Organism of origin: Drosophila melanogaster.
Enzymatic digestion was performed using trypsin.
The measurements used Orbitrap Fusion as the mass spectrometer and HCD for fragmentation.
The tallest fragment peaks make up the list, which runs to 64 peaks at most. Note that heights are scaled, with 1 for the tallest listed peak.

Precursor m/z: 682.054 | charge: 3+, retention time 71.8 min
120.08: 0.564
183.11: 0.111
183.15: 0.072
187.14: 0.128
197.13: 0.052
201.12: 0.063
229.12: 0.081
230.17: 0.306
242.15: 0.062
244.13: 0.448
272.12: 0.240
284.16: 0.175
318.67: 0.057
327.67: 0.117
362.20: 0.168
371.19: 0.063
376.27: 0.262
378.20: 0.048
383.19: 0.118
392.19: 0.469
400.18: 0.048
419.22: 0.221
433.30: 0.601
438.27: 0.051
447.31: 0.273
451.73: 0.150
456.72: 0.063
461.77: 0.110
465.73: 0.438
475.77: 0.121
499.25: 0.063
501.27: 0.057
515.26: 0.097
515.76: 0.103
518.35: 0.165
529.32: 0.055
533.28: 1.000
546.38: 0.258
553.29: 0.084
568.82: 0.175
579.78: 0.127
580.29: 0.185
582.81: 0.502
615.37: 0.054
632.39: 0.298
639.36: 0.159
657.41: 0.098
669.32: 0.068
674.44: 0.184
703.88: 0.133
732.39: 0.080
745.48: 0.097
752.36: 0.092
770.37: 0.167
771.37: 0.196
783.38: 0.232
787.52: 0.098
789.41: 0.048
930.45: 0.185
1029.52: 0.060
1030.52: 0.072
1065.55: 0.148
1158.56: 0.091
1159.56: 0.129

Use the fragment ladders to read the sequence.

Since the precursor at m/z 682.054 has charge 3+, its neutral mass is 2043.140 Da.

y ladder (C-terminus first), start = water + proton (19.018):
y1 376.27: +357.25 = K(+229.16)
y2 433.30: +57.03 = G
y3 546.38: +113.08 = L/I
y4 674.44: +128.06 = Q
y5 787.52: +113.08 = L/I
Whole peptide (MH+) minus the last y ion: 1256.63 = residues not identified by this step

For the b series, read from the N-terminus and start from a proton (1.007):
b2 438.27: +437.26 = a gap that could be A + H, after taking off the terminal +229.16
b3 553.29: +115.02 = D
b5 783.38: +230.09 = a gap that could be E + T, or M + V
b6 930.45: +147.07 = F
b7 1029.52: +99.07 = V
b8 1158.56: +129.04 = E

Across the two ladders, b 1158.56 to the complement of y 787.52: 99.07 = V

Together the steps give [gap 437.26]D[gap 230.09]FVEVLQLGK[+229.1629], with each open stretch written as its mass. Any L could be I.

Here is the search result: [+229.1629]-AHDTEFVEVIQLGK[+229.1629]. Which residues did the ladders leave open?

[+229.1629]-AH accounts for the 437.26 gap (calc. 437.259).
TE accounts for the 230.09 gap (calc. 230.090).
The peptide's calculated mass is 2043.141 Da.

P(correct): 99%
Ions assigned: 433.30 y2+ | 120.08 immonium F | 392.19 b5++ | 465.73 b6++ | 230.17 whole tag | 376.27 y1+ | 546.38 y3+ | 783.38 b5+ | 930.45 b6+ | 674.44 y4+ | 1159.56 b8+ 13C | 579.78 b8++ | 383.19 b5-H2O++ | 327.67 b4++ | 515.76 b7++ 13C | 787.52 y5+ | 657.41 y4-NH3+ | 515.26 b7++ | 1158.56 b8+ | 553.29 b3+ | 1030.52 b7+ 13C | 456.72 b6-H2O++ | 1029.52 b7+ | 318.67 b4-H2O++ | 438.27 b2+